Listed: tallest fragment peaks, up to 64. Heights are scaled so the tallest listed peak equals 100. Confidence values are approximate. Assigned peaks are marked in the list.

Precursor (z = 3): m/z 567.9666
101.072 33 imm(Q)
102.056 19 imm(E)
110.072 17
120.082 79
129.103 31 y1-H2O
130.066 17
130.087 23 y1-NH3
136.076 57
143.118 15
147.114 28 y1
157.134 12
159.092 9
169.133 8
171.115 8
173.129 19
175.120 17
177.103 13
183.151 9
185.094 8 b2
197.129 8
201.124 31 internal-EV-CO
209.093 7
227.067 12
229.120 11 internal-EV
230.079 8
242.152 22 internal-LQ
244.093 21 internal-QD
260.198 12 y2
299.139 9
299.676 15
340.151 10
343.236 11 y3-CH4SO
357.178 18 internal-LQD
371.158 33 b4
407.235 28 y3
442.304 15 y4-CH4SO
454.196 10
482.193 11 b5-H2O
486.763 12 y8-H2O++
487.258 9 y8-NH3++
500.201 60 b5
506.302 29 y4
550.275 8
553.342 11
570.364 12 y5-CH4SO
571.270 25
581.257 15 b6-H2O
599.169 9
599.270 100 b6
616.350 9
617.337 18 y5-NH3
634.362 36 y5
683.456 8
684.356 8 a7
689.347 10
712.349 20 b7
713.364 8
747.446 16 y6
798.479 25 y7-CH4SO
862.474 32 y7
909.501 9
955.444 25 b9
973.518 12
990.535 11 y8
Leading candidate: PSGEEVLQDIQVM(ox)LK (99%)
Modified residues: oxidation on M13
Formula: C73H124N18O26S
Monoisotopic mass: 1700.8655 Da
Error: +7.3 ppm
Intensity explained: 63%
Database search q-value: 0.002
Species: Homo sapiens

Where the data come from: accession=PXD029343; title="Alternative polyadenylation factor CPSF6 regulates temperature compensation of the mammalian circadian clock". Species of origin: Homo sapiens. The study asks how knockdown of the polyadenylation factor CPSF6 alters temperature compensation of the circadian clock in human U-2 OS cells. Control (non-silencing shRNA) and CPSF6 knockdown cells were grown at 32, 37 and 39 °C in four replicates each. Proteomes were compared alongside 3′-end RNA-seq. Recorded for this sample: strain: U-2 OS; material: cells. The peptides result from digestion with trypsin. The spectra come from Q Exactive HF, and fragmentation was by HCD.